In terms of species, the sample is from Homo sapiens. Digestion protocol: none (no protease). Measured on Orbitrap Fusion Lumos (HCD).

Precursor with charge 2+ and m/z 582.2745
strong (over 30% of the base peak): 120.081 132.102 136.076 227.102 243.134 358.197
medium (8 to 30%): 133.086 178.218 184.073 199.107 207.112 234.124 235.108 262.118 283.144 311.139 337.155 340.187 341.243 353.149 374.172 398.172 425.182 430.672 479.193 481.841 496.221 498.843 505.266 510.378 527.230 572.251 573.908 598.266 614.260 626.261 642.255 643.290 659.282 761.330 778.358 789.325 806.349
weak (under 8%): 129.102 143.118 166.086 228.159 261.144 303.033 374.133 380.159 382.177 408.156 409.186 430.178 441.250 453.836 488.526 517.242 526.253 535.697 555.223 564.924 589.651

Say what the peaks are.
132.10 = y1, 261.14 = y2, 358.20 = y3, 505.27 = y4, 235.11 = b2, 398.17 = b3, 659.28 = b5, 806.35 = b6, 243.13 = y2-H2O, 340.19 = y3-H2O, 380.16 = b3-H2O, 527.23 = b4-H2O, 642.26 = b5-NH3, 789.33 = b6-NH3, 207.11 = a2, 778.36 = a6, 199.11 = internal PE-CO, 227.10 = internal PE, 234.12 = internal FN-CO, 262.12 = internal FN, 283.14 = internal YF-CO, 311.14 = internal YF, 374.17 = internal FPE, 382.18 = internal AYF, 409.19 = internal FNF, 425.18 = internal YFN, 496.22 = internal AYFN, 572.25 = internal YFNF, 120.08 = imm(F), 136.08 = imm(Y)

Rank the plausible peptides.
YAYFNFPEL
ID confidence: 99%
Next best: none

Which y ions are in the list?
y1, y2, y3 and y4.